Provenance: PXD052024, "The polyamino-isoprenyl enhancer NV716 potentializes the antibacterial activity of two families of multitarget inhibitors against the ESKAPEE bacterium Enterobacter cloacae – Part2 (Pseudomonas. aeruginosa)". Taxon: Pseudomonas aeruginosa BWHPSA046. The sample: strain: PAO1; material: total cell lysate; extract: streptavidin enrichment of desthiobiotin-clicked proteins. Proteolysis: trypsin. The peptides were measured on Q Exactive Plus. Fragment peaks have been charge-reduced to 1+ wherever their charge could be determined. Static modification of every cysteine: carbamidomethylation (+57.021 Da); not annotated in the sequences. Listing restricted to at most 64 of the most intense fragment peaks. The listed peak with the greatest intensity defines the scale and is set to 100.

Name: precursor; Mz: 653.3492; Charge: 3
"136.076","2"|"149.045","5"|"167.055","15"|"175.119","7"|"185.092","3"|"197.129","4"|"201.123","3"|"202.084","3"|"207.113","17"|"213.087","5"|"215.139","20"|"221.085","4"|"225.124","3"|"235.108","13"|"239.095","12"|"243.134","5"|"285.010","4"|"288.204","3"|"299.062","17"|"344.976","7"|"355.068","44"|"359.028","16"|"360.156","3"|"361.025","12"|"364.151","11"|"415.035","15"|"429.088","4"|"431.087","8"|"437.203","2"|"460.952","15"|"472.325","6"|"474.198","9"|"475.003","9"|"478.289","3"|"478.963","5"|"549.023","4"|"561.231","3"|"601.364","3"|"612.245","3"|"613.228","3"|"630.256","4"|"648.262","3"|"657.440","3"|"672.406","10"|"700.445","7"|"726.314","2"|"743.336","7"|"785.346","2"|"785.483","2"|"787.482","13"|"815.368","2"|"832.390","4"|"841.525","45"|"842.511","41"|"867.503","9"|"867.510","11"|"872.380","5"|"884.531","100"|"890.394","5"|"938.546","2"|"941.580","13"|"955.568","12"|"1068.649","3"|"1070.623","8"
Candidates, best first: {"ELPDFNSSLAPSGK(+43.01)ALIR": "90%"}
Elemental formula: C86H140N24O28 | Calculated mass: 1957.0269 Da | Precursor mass error: -0.6 ppm | Explained intensity: 35% | Bonds covered: 9 of 17 | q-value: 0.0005 | Source protein: Dihydrolipoyllysine-residue acetyltransferase component of pyruvate dehydrogenase complex (aceF, Q59638)
Annotated peaks: y8 at 884.531 | a2 at 215.139 | y7 at 787.482 | y9 at 955.568 | internal PDFN at 474.198 | y8-NH3 at 867.503 | y6 at 700.445 | y1 at 175.119 | y4 at 472.325 | b2 at 243.134 | b8 at 890.394 | b8-H2O at 872.380 | b2-H2O at 225.124 | internal PDFNS at 561.231 | y2 at 288.204 | y9 2+ at 478.289 | internal PDF at 360.156 | y10 at 1068.649 | internal PDFNSS at 648.262 | b4-H2O at 437.203 | b7-H2O at 785.346 | y9-NH3 at 938.546